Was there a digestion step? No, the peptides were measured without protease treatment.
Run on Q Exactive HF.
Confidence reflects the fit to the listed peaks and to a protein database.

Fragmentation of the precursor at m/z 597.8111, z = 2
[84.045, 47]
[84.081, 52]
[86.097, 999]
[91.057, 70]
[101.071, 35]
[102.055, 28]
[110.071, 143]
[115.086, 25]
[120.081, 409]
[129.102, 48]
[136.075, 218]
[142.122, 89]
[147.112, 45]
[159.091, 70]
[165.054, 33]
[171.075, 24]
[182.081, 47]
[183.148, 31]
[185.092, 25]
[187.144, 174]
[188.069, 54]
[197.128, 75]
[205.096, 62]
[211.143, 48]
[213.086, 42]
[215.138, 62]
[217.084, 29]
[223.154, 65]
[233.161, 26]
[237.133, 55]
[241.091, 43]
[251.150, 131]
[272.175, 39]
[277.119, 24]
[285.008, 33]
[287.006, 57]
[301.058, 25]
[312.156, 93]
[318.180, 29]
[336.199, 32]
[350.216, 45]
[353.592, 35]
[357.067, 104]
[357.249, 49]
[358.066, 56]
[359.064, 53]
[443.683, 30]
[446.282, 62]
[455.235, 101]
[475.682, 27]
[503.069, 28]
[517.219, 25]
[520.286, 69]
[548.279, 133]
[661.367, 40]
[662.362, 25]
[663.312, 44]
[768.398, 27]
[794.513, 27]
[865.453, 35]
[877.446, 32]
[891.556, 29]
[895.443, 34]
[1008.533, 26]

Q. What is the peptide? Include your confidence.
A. ITDPDVVHIW (prob. 99%)

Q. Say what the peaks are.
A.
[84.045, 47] ?
[84.081, 52] ?
[86.097, 999] imm(L/I)
[91.057, 70] ?
[101.071, 35] ?
[102.055, 28] ?
[110.071, 143] imm(H)
[115.086, 25] ?
[120.081, 409] ?
[129.102, 48] ?
[136.075, 218] ?
[142.122, 89] ?
[147.112, 45] ?
[159.091, 70] imm(W)
[165.054, 33] ?
[171.075, 24] ?
[182.081, 47] ?
[183.148, 31] ?
[185.092, 25] ?
[187.144, 174] a2
[188.069, 54] ?
[197.128, 75] b2-H2O
[205.096, 62] y1
[211.143, 48] ?
[213.086, 42] ?
[215.138, 62] b2
[217.084, 29] ?
[223.154, 65] ?
[233.161, 26] ?
[237.133, 55] ?
[241.091, 43] ?
[251.150, 131] ?
[272.175, 39] ?
[277.119, 24] ?
[285.008, 33] ?
[287.006, 57] ?
[301.058, 25] ?
[312.156, 93] b3-H2O
[318.180, 29] y2
[336.199, 32] internal VVH
[350.216, 45] internal VHI
[353.592, 35] ?
[357.067, 104] ?
[357.249, 49] ?
[358.066, 56] ?
[359.064, 53] ?
[443.683, 30] ?
[446.282, 62] ?
[455.235, 101] y3
[475.682, 27] ?
[503.069, 28] ?
[517.219, 25] ?
[520.286, 69] ?
[548.279, 133] internal PDVVH
[661.367, 40] internal PDVVHI
[662.362, 25] ?
[663.312, 44] ?
[768.398, 27] y6
[794.513, 27] ?
[865.453, 35] y7
[877.446, 32] b8
[891.556, 29] ?
[895.443, 34] ?
[1008.533, 26] ?

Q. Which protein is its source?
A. Plexin-C1 (PLXNC1, O60486), residues 1400 to 1409.

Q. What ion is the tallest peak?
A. m/z 86.097 is labelled imm(L/I), which refers to the immonium ion of leucine or isoleucine.

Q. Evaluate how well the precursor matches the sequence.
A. Using the theoretical m/z of 597.8113, one obtains an error of -0.4 ppm.